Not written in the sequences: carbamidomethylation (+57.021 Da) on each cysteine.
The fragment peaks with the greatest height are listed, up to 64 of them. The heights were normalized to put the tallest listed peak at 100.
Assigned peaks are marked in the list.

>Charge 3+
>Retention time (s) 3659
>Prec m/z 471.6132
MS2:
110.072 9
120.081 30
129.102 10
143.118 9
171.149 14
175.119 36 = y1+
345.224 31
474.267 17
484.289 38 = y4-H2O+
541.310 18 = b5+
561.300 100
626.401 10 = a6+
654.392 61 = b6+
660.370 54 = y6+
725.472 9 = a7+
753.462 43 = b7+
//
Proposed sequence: GRLVDLVSAVLDR (0.90)
Calculated monoisotopic mass: 1411.8147 Da
Mass error: +2.2 ppm
Explained intensity: 55%
Precursor neutral mass: 1411.818 Da
Order not fixed by the main ion series: G1-D5, S8-D12

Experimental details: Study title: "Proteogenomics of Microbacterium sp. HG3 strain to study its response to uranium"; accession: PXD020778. Derived from Microbacterium sp. Experimental condition: strain: HG3. The proteins underwent trypsin digestion. Data were collected on Q Exactive HF.